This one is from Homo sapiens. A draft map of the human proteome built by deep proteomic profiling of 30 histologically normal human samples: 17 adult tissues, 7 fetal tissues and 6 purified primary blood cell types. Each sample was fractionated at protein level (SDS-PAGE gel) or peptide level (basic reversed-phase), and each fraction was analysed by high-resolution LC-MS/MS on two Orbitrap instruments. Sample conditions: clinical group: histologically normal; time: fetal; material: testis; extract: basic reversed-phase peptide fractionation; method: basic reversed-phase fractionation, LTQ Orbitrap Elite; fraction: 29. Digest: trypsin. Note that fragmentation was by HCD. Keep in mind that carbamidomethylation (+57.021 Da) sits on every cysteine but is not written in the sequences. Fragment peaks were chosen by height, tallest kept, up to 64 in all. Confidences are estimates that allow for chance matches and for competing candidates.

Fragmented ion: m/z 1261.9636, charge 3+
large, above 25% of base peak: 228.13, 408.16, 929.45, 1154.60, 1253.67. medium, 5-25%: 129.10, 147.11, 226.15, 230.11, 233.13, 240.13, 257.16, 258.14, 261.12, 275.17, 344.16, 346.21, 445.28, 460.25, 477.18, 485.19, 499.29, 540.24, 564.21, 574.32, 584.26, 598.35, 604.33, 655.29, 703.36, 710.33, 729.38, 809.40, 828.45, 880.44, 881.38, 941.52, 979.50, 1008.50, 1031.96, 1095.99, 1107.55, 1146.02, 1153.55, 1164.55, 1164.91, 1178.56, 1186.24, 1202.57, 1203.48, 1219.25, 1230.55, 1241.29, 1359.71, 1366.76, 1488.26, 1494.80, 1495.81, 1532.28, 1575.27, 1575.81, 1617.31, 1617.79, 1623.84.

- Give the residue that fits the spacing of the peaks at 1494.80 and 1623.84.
  Gap: 129.04 | Match: glutamate (E) | Residue mass: 129.04

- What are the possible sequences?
  INPYM[Oxidation]SSPCHIEMILTEKEQIVPKPEEEVAQK, high

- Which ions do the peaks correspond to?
  147.11: y(1)
275.17: y(2)
346.21: y(3)
445.28: y(4)
574.32: y(5)
703.36: y(6)
929.45: y(8)
1154.60: y(10)
1253.67: y(11)
1366.76: y(12)
1494.80: y(13)
1623.84: y(14)
1359.71: y(23)²⁺
1488.26: y(25)²⁺
1575.27: y(27)²⁺
1186.24: y(30)³⁺
228.13: b(2)
1203.48: b(10)
129.10: y(1)-H2O
257.16: y(2)-H2O
258.14: y(2)-NH3
226.15: int PK
233.13: int PY-CO
261.12: int PY
408.16: int PYM[Oxidation]
485.19: int PEEE
499.29: int KEQI
584.26: int PEEEV
655.29: int PEEEVA
710.33: int PKPEEE
1495.81: y(13) isotope